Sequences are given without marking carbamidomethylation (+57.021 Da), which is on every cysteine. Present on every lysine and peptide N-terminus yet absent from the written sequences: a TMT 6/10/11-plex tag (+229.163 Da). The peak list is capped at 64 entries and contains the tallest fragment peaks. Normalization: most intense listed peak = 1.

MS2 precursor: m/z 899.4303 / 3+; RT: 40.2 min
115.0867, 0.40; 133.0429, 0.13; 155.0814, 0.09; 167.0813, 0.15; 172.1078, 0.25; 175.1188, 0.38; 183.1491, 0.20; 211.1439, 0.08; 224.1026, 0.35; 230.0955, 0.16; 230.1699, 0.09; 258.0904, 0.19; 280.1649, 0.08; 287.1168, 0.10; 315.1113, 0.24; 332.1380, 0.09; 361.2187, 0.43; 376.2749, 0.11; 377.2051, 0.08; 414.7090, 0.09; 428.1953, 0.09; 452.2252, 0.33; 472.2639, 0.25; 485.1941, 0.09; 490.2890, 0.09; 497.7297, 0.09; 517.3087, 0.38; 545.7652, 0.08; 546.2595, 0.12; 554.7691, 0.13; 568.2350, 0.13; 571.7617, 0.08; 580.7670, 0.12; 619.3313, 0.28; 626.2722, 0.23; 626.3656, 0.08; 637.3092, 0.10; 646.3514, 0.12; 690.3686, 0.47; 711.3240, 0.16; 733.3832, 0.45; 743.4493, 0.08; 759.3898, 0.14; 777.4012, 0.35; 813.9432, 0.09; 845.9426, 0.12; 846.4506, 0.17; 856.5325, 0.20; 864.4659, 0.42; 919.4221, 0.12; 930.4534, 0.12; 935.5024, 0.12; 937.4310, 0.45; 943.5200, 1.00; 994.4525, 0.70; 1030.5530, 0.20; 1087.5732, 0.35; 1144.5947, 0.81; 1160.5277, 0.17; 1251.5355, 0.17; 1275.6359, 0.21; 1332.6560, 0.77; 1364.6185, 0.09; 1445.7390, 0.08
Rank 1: M[+15.9949]LEASCGPCIGMGGSPISEGVSVR
Chance of being right: 0.99
Competing matches: -
Elemental formula: C107[13C]4H187N30[15N]O38S4
Monoisotopic mass: 2695.2641 Da
Mass error: +1.9 ppm
Matched intensity: 69%
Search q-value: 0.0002
Assigned peaks:
ion	m/z
y(9)	943.5200
y(12)	1144.5947
y(14)	1332.6560
b(7)	994.4525
b(4)	690.3686
y(7)	733.3832
b(6)	937.4310
y(3)	361.2187
y(5)	517.3087
y(1)	175.1188
y(11)	1087.5732
b(5)	777.4012
b(3)	619.3313
y(3)-18(2+)	172.1078
y(9)(2+)	472.2639
CGP internal	315.1113
y(13)	1275.6359
y(10)	1030.5530
PI-28 internal	183.1491
PC internal	258.0904
b(9)	1251.5355
PC-28 internal	230.0955
b(5)-18	759.3898
immonium C(cam)	133.0429
b(7)-64	930.4534
b(6)-18	919.4221
y(6)	646.3514
GPCI internal	428.1953
b(10)	1364.6185
b(2)	490.2890
intact tag	230.1699
GP internal	155.0814
y(15)	1445.7390
b(1)	377.2051
PI internal	211.1439

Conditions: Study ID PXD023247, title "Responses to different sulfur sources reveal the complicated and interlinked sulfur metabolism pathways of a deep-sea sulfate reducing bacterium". Source organism: Oceanidesulfovibrio marinus. The sample: run type: fraction series; strain: CS1; material: cells. Cleavage enzyme: trypsin. The mass spectrometer used was Q Exactive Plus, with HCD as the fragmentation method.